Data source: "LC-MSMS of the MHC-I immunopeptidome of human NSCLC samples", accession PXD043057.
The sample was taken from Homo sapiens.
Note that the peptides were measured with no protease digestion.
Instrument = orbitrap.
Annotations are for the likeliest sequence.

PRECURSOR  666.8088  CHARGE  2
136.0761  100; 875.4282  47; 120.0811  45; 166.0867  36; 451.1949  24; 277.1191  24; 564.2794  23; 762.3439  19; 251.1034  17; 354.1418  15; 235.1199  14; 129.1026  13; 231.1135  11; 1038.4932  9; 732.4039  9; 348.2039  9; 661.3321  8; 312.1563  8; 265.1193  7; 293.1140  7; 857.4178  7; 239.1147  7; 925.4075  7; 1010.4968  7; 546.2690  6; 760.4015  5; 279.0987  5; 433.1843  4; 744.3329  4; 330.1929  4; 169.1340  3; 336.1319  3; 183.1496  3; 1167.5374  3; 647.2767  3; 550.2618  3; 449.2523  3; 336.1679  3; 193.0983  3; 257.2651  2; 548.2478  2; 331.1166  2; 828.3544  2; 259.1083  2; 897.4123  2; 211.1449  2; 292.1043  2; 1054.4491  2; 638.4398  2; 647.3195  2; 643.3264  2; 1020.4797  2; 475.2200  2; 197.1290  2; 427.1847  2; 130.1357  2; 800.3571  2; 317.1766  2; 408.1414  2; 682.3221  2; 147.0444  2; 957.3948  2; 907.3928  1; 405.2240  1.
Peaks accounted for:
  120.0811 Imm-F
  136.0761 Imm-Y
  166.0867 y1
  169.1340 internal-PV-CO
  183.1496 a2
  197.1290 internal-PV
  211.1449 b2
  235.1199 internal-PH
  239.1147 internal-HT
  251.1034 internal-DY-CO
  265.1193 internal-YE-CO
  277.1191 y2-H2O
  279.0987 internal-DY
  293.1140 internal-YE
  312.1563 internal-DPV
  330.1929 b3-H2O
  336.1319 internal-HTD-H2O
  336.1679 internal-PHT
  348.2039 b3
  354.1418 internal-HTD
  408.1414 internal-DYE
  427.1847 internal-DPVD
  449.2523 b4
  451.1949 internal-PHTD
  475.2200 internal-PVDY
  546.2690 b5-H2O
  548.2478 internal-PHTDP
  564.2794 b5
  643.3264 b6-H2O
  647.3195 internal-PHTDPV
  661.3321 b6
  732.4039 a7
  760.4015 b7
  857.4178 b8-H2O
  875.4282 b8
  1010.4968 a9
  1020.4797 b9-H2O
  1038.4932 b9
  1167.5374 b10
Call: IPHTDPVDYEF
Confidence: 99%
Chemical formula: C62H85N13O20
Theoretical neutral mass: 1331.6034 Da
Backbone bonds with an ion: 9 of 10
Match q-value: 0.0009
Taxon: Homo sapiens
Observed mass: 1331.603 Da